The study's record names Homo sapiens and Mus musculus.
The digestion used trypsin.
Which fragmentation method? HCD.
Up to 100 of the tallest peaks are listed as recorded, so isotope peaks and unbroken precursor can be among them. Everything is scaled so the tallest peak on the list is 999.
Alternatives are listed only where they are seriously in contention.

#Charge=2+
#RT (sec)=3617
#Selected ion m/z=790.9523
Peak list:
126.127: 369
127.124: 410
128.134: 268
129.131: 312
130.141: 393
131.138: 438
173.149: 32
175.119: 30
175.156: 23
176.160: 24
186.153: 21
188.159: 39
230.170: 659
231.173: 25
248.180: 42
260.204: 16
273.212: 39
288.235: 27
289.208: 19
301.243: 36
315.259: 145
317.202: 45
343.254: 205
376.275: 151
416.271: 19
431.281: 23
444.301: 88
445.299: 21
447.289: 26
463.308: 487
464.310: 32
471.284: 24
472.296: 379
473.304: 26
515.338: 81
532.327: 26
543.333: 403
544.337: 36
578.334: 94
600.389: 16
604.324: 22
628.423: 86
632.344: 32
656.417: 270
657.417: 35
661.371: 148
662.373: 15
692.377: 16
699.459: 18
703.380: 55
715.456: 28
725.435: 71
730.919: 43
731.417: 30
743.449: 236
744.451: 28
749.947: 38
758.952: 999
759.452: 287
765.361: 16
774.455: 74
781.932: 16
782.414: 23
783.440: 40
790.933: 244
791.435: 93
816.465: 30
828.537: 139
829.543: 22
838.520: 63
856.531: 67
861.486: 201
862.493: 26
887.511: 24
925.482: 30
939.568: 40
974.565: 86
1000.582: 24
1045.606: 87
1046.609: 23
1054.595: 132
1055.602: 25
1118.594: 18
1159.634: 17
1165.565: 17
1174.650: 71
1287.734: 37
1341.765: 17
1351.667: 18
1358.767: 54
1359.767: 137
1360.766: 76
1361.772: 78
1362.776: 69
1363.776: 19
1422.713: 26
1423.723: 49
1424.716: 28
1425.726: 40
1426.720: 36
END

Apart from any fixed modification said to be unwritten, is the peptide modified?
Yes. Modification entry: a TMT 6/10/11-plex tag on the N-terminus, oxidation on M7 and a TMT 6/10/11-plex tag on K10.

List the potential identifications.
[TMT6plex]-LEAISIM[Oxidation]DSK[TMT6plex]
Certainty: confident, 99%
Could also be: none in contention

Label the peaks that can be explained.
126.127 → reporter ion
127.124 → reporter ion
128.134 → reporter ion
129.131 → reporter ion
130.141 → reporter ion
131.138 → reporter ion
230.170 → cleaved tag
231.173 → cleaved tag iso1
315.259 → a1
343.254 → b1
376.275 → y1
444.301 → a2
445.299 → y2-H2O
463.308 → y2
464.310 → y2 iso1
472.296 → b2
473.304 → b2 iso1
515.338 → a3
543.333 → b3
544.337 → b3 iso1
578.334 → y3
628.423 → a4
656.417 → b4
657.417 → b4 iso1
661.371 → y4-CH4SO
662.373 → y4-CH4SO iso1
715.456 → a5
725.435 → b5-H2O
743.449 → b5
744.451 → b5 iso1
758.952 → precursor-CH4SO++
759.452 → precursor-CH4SO++ iso1
774.455 → y5-CH4SO
828.537 → a6
829.543 → a6 iso1
838.520 → b6-H2O
856.531 → b6
861.486 → y6-CH4SO
862.493 → y6-CH4SO iso1
925.482 → y6
939.568 → b7-CH4SO
974.565 → y7-CH4SO
1045.606 → y8-CH4SO
1046.609 → y8-CH4SO iso1
1054.595 → b8-CH4SO
1055.602 → b8-CH4SO iso1
1118.594 → b8
1174.650 → y9-CH4SO

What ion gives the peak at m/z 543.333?
m/z 543.333 is due to b3, that is, the first 3 residues (LEA), charge 1+.